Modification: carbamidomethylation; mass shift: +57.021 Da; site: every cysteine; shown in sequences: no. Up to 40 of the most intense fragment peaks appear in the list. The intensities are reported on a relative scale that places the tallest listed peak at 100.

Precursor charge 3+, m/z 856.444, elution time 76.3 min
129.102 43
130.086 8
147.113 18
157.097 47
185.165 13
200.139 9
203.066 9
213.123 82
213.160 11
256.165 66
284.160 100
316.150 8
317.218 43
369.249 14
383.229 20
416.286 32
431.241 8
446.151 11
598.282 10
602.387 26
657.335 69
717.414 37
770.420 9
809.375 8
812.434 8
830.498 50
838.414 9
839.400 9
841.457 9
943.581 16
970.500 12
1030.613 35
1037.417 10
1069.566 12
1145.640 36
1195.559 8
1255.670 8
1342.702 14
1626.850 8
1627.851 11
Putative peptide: (carb)-LVLEHSKDDDNLDSLLDSVVGLK
Conf.: 99%
Mods: carbamylation on the N-terminus
Chemical formula: C110H183N29O41
Theoretical neutral mass: 2566.3126 Da
Cleavages seen: 13 of 22
Source protein: Protein virilizer homolog (VIRMA, Q69YN4)
Residues: 1459-1481
Species: Homo sapiens
Stretches of unproven order: E4-D10, N11-L12, S18-V19, G21-L22
Matched peaks:
129.102 43 a1
130.086 8 y1-NH3
147.113 18 y1
157.097 47 b1
185.165 13 int(VL-CO)
200.139 9 n/a
203.066 9 int(DS)
213.123 82 n/a
213.160 11 int(VL)
256.165 66 b2
284.160 100 n/a
316.150 8 int(LDS)
317.218 43 y3
369.249 14 b3
383.229 20 n/a
416.286 32 y4
431.241 8 n/a
446.151 11 n/a
598.282 10 b10++
602.387 26 y6
657.335 69 n/a
717.414 37 y7
770.420 9 n/a
809.375 8 n/a
812.434 8 n/a
830.498 50 y8
838.414 9 n/a
839.400 9 n/a
841.457 9 n/a
943.581 16 y9
970.500 12 n/a
1030.613 35 y10
1037.417 10 n/a
1069.566 12 n/a
1145.640 36 y11
1195.559 8 b10
1255.670 8 n/a
1342.702 14 n/a
1626.850 8 n/a
1627.851 11 n/a

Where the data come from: organism=Homo sapiens. Experimental condition: clinical group: histologically normal; time: adult; material: CD4+ T cells; extract: basic reversed-phase peptide fractionation; method: basic reversed-phase fractionation, LTQ Orbitrap Elite; fraction: 19. The proteins had been digested by trypsin. Fragmentation method: HCD.